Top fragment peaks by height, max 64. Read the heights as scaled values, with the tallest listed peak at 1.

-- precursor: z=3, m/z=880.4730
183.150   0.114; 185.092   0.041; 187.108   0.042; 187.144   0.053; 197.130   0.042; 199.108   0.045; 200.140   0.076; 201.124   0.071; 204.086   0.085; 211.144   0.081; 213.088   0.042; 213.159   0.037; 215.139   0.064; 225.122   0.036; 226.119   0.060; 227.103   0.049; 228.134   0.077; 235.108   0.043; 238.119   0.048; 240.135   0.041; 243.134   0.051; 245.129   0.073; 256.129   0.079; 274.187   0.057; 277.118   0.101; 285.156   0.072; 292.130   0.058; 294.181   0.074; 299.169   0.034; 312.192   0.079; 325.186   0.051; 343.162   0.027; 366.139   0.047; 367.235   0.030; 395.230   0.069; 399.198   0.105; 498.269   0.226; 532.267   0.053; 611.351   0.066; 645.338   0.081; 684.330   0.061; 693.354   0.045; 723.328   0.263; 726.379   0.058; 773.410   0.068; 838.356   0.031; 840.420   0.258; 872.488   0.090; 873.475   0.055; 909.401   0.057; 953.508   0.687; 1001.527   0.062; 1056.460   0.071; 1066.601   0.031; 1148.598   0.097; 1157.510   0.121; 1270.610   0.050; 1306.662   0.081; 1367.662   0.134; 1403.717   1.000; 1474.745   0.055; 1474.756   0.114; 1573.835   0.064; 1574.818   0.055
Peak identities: {"y2 +VR": 274.187, "y4 +EE": 532.267, "y6 +QI": 773.410, "y7 +V": 872.488, "y8 +E": 1001.527, "y9 +F": 1148.598, "y11 +GT": 1306.662, "y12 +P": 1403.717, "y13 +A": 1474.756, "y14 +V": 1573.835, "b2 +(+57.02)-IN": 285.156, "b3 +N": 399.198, "b4 +V": 498.269, "b5 +I": 611.351, "b6 +D": 726.379, "b7 +N": 840.420, "b8 +L": 953.508, "b9 +I": 1066.601, "y12-H2O²⁺": 693.354, "internal NL-CO": 200.140, "internal VI": 213.159, "internal IE-CO": 215.139, "internal IE-H2O": 225.122, "internal APG": 226.119, "internal NL": 228.134, "internal PGT-H2O": 238.119, "internal IE": 243.134, "internal PGT": 256.129, "internal FE": 277.118, "internal VAPG": 325.186, "internal IDN": 343.162}
Sequence: (+57.02)-INNVIDNLIVAPGTFEVQIEEVR, more likely than not, 75%
Measured neutral mass: 2638.397 Da

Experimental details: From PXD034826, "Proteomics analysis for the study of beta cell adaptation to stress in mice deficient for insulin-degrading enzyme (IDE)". Species: Mus musculus. Experimental condition: strain: NOD; material: pancreatic islets. For digestion, trypsin was used. The instrument in this experiment was timsTOF. Note that fragments of known charge are reported as if singly charged.